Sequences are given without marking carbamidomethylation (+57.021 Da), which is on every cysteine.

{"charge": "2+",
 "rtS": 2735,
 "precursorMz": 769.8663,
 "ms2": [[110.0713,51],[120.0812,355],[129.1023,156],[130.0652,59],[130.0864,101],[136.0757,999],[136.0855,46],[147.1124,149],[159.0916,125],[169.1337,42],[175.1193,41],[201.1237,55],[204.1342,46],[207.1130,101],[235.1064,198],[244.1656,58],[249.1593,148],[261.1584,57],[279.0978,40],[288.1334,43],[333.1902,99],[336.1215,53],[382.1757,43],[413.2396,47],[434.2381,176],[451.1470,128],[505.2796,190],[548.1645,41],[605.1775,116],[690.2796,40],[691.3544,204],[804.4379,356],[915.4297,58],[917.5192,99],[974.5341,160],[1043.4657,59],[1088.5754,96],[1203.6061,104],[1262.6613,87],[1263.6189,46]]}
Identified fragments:
mz,ion
147.1124,y1
333.1902,y2
434.2381,y3
505.2796,y4
691.3544,y5
804.4379,y6
917.5192,y7
974.5341,y8
1088.5754,y9
1203.6061,y10
336.1215,b3
451.1470,b4
129.1023,y1-H2O
130.0864,y1-NH3
548.1645,b5-NH3
605.1775,b6-NH3
279.0978,internal YD
288.1334,internal TW
136.0757,immonium Y
159.0916,immonium W
Proposed sequence: N(+0.98)GYDNGIIWATWK (confidence 0.99)
Modified residues: deamidation on N1 | Calculated mass: 1537.7201 Da | Precursor mass error: -1.4 ppm | Explained intensity: 68% | Bond coverage: 10 of 12 | Species: Homo sapiens | Precursor neutral mass: 1537.718 Da | Order not fixed by the main ion series: N1-Y3

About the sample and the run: Sample from Homo sapiens. Sample conditions: run type: fraction series; strain: Hep3B; material: cells; health: hepatocellular carcinoma; method: Q Exactive, data-dependent LC-MS/MS; fraction: fraction 9. The technique used to fragment the peptides was HCD.